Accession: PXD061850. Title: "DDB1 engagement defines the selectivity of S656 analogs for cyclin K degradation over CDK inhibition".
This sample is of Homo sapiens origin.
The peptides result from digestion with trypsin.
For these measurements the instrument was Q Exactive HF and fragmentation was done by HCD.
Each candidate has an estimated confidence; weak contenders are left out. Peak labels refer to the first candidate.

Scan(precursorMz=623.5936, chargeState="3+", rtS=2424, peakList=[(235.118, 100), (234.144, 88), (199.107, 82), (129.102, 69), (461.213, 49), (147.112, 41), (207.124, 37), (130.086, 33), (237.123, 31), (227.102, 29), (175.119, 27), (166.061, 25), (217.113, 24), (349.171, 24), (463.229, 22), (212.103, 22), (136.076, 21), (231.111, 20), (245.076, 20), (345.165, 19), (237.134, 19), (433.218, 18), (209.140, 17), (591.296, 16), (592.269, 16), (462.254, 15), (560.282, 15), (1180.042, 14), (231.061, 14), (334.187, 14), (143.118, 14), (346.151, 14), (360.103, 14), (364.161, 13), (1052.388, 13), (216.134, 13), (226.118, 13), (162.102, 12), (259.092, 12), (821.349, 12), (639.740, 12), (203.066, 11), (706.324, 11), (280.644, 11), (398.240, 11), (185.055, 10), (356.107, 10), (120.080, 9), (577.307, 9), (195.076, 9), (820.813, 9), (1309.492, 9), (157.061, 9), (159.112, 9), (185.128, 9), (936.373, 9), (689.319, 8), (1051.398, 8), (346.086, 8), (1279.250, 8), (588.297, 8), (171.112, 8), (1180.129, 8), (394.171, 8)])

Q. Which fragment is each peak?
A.
y1+ +K: 147.112
y2+ +S: 234.144
y3+ +D: 349.171
y4+ +L: 462.254
y5+ +E: 591.296
y6+ +D: 706.324
y7+ +D: 821.349
y8+ +D: 936.373
y9+ +D: 1051.398
y11+ +EE: 1309.492
b2+ +PE: 227.102
b4+ +PH: 461.213
b4++: 231.111
b5+ +V: 560.282
b5++: 280.644
b6+ +E: 689.319
b6++: 345.165
b11++: 639.740
y1-H2O+: 129.102
y1-NH3+: 130.086
y2-H2O+: 216.134
a2+: 199.107
a4+: 433.218
internal-DS-H2O: 185.055
internal-DS: 203.066
internal-PH-CO: 207.124
internal-HV-CO: 209.140
internal-DD: 231.061
internal-PH: 235.118
internal-HV: 237.134
internal-ED: 245.076
internal-EE: 259.092
internal-PHV: 334.187
internal-DDD: 346.086
internal-EPH-H2O: 346.151
internal-EDD: 360.103
internal-EPH: 364.161
internal-EPHV: 463.229
internal-PHVEE: 592.269

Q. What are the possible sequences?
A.
- PEPHVEEDDDDELDSK | secure